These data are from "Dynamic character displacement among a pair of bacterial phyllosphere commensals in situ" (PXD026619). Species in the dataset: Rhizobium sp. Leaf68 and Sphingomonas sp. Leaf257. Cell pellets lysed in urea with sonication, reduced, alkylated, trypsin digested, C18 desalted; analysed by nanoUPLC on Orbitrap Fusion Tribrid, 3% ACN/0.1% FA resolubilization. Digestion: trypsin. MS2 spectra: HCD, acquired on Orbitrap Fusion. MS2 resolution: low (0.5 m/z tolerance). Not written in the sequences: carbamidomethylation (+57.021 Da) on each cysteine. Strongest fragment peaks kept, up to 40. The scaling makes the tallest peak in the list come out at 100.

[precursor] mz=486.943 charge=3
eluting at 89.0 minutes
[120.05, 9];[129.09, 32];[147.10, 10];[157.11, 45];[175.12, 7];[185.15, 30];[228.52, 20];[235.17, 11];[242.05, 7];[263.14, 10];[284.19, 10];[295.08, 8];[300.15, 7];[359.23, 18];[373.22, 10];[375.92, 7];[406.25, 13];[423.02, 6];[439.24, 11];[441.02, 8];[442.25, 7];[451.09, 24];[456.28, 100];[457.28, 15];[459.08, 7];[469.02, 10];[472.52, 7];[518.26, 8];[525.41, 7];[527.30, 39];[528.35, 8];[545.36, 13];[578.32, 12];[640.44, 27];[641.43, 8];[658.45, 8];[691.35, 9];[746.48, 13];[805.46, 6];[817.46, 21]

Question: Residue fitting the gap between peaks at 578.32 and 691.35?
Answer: The distance between the peaks is 113.03, which fits the residue mass of leucine or isoleucine (L/I), 113.08.

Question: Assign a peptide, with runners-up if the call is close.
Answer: ALVYMLQIAPPSR [0.99]

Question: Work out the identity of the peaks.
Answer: a2 or y1-H2O = 157.11, y1 = 175.12, b2 = 185.15, b3 = 284.19, y3 = 359.23, y7-H2O++ = 375.92, y4-NH3 = 439.24, y4 = 456.28, y4 iso1 = 457.28, y5 = 527.30, y5 iso1 = 528.35, b5 = 578.32, y6 = 640.44, y6 iso1 = 641.43, b6 = 691.35